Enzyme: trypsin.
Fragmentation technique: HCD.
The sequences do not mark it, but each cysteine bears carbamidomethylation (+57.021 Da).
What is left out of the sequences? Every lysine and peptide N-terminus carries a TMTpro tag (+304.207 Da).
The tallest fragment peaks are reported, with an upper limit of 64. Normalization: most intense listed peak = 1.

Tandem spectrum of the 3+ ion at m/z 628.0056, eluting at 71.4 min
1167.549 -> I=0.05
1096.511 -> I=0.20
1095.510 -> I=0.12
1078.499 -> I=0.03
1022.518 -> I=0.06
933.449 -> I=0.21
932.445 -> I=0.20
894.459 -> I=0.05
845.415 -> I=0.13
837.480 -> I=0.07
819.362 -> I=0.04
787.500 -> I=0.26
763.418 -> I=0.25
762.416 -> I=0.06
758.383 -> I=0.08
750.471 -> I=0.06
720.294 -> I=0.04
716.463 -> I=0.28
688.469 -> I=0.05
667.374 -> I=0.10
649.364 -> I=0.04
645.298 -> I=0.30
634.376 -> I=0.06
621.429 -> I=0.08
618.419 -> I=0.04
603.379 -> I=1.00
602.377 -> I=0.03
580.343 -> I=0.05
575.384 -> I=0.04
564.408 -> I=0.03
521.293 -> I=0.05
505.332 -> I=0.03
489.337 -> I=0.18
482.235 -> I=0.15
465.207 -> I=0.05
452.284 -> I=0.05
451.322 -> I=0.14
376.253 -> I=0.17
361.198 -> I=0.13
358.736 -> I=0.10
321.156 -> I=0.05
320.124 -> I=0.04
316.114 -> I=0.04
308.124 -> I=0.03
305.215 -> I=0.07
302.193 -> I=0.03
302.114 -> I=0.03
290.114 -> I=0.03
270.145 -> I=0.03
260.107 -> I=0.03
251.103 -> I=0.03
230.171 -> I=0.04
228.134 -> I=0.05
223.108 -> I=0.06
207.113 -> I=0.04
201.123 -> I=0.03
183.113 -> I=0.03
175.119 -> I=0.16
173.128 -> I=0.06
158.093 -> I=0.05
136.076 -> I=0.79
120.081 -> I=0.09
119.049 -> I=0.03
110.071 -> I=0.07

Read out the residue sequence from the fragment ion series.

The neutral mass of the precursor (m/z 628.0056, 3+) is 1880.995 Da.

y series | from C-terminus | start H2O + H+ (19.018):
y1 175.119: +156.101 = R
y? 482.235: +307.116 = a gap that fits C(+57.02) + F (order open)
y? 645.298: +163.063 = Y
y? 758.383: +113.085 = L/I
y? 845.415: +87.032 = S
y? 932.445: +87.030 = S
y? 1095.510: +163.065 = Y
From the last y ion to the intact peptide (MH+): 786.49 = unidentified residues

b series, reading in from the N-terminus, initial value a proton (1.007):
b1 376.253: +375.246 = A with the terminal +304.21
b2 489.337: +113.084 = L/I
b3 603.379: +114.042 = N
b4 716.463: +113.084 = L/I
b5 787.500: +71.037 = A

Combined: ALNLAYSSLY[307.116 Da]R. These steps give only the mass of each gap. Read L as L or I.

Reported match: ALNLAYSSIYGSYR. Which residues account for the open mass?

307.116 = GSY (calculated 307.117)
Its calculated mass is 1880.996 Da, and the precursor gives 1880.995.

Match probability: 0.99
Peak labels: 175.119 is y1 | 482.235 is y4 | 645.298 is y5 | 758.383 is y6 | 845.415 is y7 | 932.445 is y8 | 1095.510 is y9 | 376.253 is b1 | 489.337 is b2 | 603.379 is b3 | 716.463 is b4 | 787.500 is b5 | 158.093 is y1-NH3 | 321.156 is y2-NH3 | 465.207 is y4-NH3 | 575.384 is a3 | 688.469 is a4 | 173.128 is internal SI-CO | 183.113 is internal SI-H2O | 201.123 is internal SI | 223.108 is internal YS-CO | 228.134 is internal LN | 251.103 is internal YS | 290.114 is internal YGS-H2O | 308.124 is internal YGS | 136.076 is immonium Y | 305.215 is intact tag | 933.449 is y8 M+1